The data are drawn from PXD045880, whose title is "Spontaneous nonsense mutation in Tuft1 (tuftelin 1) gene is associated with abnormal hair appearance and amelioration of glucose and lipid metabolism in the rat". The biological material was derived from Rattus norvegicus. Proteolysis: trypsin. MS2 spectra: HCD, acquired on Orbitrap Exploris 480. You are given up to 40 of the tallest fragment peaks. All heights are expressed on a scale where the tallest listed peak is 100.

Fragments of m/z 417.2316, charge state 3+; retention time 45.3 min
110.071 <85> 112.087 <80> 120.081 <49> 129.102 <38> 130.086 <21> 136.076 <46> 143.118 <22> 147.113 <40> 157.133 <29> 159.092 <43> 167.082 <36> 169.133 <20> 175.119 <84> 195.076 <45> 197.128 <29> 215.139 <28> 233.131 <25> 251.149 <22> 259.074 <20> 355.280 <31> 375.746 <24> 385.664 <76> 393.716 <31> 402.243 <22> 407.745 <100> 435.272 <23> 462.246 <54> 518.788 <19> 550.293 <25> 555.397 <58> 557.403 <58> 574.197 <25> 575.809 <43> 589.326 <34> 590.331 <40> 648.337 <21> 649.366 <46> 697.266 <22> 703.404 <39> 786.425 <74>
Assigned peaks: 175.119 [y1 +R], 435.272 [y3 +FL], 550.293 [y4 +D], 649.366 [y5 +V], 786.425 [y6 +H], 393.716 [y6²⁺], 462.246 [y7²⁺ +H], 518.788 [y8²⁺ +L], 575.809 [y9²⁺ +N], 110.071 [imm H], 112.087 [imm R-NH3], 120.081 [imm F]
Proposed sequence: VNLHHVDFLR - very strong
Mods: none; Calculated mass: 1248.6727 Da; Precursor mass error: +0.2 ppm; Matched intensity: 38%; Protein: Family with sequence similarity 83, member H (Fam83h, A0A0G2K8J4); Position in protein: 417-426; Organism: Rattus norvegicus; Observed mass: 1248.673 Da; Residues the ladder does not order: F8-L9